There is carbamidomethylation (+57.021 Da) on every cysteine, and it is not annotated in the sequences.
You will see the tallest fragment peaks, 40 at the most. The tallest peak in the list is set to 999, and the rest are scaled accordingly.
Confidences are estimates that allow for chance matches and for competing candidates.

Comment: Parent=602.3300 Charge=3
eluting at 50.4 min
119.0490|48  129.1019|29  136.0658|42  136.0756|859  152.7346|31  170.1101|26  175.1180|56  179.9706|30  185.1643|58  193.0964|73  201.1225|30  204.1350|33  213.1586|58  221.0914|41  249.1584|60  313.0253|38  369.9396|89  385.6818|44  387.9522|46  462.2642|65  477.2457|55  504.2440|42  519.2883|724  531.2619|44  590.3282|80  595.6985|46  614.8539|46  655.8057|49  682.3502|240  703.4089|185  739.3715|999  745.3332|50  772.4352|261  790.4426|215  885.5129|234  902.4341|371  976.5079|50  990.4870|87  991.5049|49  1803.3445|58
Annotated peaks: 175.12 y1 +R, 462.26 y4 +STV, 519.29 y5 +G, 682.35 y6 +Y, 739.37 y7 +G, 902.43 y8 +Y, 477.25 b4, 590.33 b5 +L, 703.41 b6 +L, 790.44 b7 +S, 772.44 b7-H2O, 885.51 b8-H2O, 193.10 internal YG-CO, 201.12 internal LS, 221.09 internal YG, 136.08 imm(Y)
Top hit: PIHELLSLYGYGSTVR
How sure: good
Formula: C83H129N21O24 | Precursor mass error: +9.0 ppm | Bonds covered: 10 of 15 | Source protein: Mesoderm induction early response protein 1 (MIER1, Q8N108) | Position in protein: 65-80 | Taxon: Homo sapiens | Precursor neutral mass: 1803.968 Da | Order taken from the database: P1-E4, S13-V15

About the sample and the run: The sample under study is from Homo sapiens. Fragmentation technique: HCD.